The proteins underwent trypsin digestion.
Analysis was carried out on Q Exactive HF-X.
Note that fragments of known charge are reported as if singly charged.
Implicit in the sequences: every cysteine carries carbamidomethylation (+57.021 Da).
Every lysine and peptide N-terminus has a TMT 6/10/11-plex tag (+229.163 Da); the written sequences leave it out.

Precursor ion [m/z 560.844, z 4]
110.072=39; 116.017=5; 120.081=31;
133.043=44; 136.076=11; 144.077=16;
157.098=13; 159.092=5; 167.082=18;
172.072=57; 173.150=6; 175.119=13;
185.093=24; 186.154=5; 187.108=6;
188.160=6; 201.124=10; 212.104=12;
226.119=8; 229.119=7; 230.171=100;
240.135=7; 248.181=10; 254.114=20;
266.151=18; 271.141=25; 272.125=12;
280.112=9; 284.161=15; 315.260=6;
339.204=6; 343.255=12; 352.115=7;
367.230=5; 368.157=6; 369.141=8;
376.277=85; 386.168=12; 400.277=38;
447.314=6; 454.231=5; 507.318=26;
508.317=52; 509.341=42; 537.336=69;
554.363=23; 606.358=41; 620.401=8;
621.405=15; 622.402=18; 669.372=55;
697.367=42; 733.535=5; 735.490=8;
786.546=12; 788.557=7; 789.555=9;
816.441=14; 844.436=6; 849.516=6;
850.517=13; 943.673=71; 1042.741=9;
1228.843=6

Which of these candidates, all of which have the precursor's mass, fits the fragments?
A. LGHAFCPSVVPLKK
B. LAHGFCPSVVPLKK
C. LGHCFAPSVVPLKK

Best fit: C
The counts of b and y ions that match are 8 for A, 6 for B and 10 for C.

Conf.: confident
Interpreted peaks: 110.072 [imm H], 120.081 [imm F], 133.043 [imm C(cam)], 230.171 [tag ion], 266.151 [int. PSV-H2O], 284.161 [int. PSV], 315.260 [a1], 343.255 [b1], 376.277 [y1], 400.277 [b2], 509.341 [a3], 537.336 [b3], 669.372 [a4], 697.367 [b4], 733.535 [y2], 816.441 [a5], 844.436 [b5], 943.673 [y4], 1042.741 [y5], 1228.843 [y7]